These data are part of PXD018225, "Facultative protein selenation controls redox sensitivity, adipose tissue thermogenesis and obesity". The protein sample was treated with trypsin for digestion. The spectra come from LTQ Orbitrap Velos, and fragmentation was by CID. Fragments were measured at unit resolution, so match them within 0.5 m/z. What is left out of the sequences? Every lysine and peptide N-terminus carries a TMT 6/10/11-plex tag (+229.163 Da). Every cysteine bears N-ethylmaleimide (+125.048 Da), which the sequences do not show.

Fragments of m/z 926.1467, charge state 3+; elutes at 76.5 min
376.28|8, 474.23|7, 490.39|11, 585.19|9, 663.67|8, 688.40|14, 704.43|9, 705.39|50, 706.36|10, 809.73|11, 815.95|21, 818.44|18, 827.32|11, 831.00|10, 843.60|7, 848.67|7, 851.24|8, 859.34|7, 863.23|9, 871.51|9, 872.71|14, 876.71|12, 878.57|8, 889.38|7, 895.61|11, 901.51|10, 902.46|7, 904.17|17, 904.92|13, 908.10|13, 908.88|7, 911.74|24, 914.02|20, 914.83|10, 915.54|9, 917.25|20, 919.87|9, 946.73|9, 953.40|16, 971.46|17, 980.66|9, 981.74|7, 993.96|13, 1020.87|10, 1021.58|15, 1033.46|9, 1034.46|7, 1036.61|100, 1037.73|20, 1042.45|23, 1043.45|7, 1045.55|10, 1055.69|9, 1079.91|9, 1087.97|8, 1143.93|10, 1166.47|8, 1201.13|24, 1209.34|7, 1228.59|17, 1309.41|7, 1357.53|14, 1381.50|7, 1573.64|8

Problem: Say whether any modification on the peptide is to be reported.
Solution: The answer is no.

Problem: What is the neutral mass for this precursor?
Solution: Neutral mass = 3 × (m/z − 1.00728) = 2775.418 Da.

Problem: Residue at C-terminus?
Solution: Lysine (K)

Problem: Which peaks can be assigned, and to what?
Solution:
- y1 +K, 376.28
- y2 +N, 490.39
- y4 +SQ, 705.39
- y5 +I, 818.44
- y6(2+) +Q, 474.23
- y7 +S, 1033.46
- y17(2+), 1087.97
- b6, 971.46
- b7 +A, 1042.45
- b8 +W, 1228.59
- b9 +E, 1357.53
- b11 +SE, 1573.64
- b12(2+) +G, 815.95
- b13(2+) +L, 872.71
- b16(2+) +SQI, 1036.61
- b17(2+) +S, 1079.91
- b19(2+) +QN, 1201.13
- y4-NH3, 688.40
- b3-NH3, 585.19
- b6-H2O, 953.40
- y4 M+1, 706.36
- y7 M+1, 1034.46
- b7 M+1, 1043.45

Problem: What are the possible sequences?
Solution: DQEQLQAWESEGLSQISQNK
Match probability: 99%

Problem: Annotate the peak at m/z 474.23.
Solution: The signal at m/z 474.23 corresponds to y6(2+), namely the last 6 residues (QISQNK), charge 2+.

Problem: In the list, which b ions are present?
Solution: b6, b7, b8, b9, b11, b12, b13, b16, b17 and b19.